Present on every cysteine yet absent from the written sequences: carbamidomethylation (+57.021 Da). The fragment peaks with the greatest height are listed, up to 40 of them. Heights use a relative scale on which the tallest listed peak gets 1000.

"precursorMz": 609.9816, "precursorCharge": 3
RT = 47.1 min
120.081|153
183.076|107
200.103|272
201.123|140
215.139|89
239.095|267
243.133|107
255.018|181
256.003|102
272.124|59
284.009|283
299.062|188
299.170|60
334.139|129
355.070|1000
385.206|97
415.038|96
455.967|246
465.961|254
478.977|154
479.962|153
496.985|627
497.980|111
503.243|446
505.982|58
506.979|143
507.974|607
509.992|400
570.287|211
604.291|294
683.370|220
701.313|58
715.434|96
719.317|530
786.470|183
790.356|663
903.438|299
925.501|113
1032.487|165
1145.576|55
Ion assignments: {"y5": 503.243, "y6 +T": 604.291, "y7 +D": 719.317, "y8 +A": 790.356, "y9 +I": 903.438, "y10 +E": 1032.487, "y11 +L": 1145.576, "b2 +AQ": 200.103, "b3 +V": 299.170, "b6 +AAE": 570.287, "b7 +I": 683.370, "b9 +LE": 925.501, "y7-18": 701.313, "b2-17": 183.076, "int. AAE": 272.124, "int. AAEI": 385.206}
Possible identities:
  AQVAAEILEIADTPSGDK [99%]
Calculated mass: 1826.9262 Da
Precursor mass error: -1.7 ppm
Explained intensity: 39%
Protein's organism: Homo sapiens
Residues whose order the peaks leave open: A1-Q2, A4-E6, P14-K18

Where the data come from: Sample from Homo sapiens. Tandem mass spectra were obtained by HCD.